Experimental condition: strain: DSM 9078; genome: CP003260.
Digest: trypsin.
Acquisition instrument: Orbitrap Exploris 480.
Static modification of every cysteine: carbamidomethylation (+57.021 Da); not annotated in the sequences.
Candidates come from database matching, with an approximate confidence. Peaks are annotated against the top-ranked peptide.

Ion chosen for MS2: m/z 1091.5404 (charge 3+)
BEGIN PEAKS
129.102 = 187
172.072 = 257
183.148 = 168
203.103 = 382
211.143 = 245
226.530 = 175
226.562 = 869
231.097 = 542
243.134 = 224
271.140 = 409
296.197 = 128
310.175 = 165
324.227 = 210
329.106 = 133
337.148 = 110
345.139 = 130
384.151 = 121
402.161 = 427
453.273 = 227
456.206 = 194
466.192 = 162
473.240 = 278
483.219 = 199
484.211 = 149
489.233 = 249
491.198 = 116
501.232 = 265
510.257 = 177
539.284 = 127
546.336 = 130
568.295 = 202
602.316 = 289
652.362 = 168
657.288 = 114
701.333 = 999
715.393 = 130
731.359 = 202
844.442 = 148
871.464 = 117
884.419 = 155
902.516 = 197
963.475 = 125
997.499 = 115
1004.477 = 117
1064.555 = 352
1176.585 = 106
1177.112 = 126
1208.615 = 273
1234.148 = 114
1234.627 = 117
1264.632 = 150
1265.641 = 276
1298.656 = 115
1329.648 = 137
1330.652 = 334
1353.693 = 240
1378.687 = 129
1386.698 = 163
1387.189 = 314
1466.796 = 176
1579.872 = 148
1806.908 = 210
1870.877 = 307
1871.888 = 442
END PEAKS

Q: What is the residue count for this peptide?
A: Residue count: 29.

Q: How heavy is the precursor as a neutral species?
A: It comes to 3271.599 Da, via (m/z − 1.00728) × 3.

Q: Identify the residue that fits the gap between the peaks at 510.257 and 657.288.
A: For a gap of 147.031, the match is methionine (M) with oxidation, with residue mass 147.035.

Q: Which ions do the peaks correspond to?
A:
310.18,y(2)
510.26,y(4)
657.29,y(5)
884.42,y(7)
997.50,y(8)
1329.65,y(11)
1870.88,y(16)
1004.48,y(17)++
1208.62,y(21)++
1265.64,y(22)++
1386.70,y(24)++
231.10,b(2)
345.14,b(3)
402.16,b(4)
501.23,b(5)
129.10,y(1)-H2O
384.15,b(4)-H2O
483.22,b(5)-H2O
963.48,b(18)-H2O++
203.10,a(2)
271.14,internal-NGV
296.20,internal-PVV
546.34,internal-PVVIH
1387.19,y(24)++ 13C
1871.89,y(16) 13C

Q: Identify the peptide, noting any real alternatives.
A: TENGVIENPVVIHPEDTVFNALNLM(ox)AEYK - firm, 99%

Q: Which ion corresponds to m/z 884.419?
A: The ion at m/z 884.419 is y(7), corresponding to the last 7 residues (NLMAEYK), charge 1+.

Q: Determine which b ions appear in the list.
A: b2, b3, b4 and b5.

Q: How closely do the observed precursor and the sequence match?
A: The m/z should be 1091.5430 in theory, so the error is -2.4 ppm.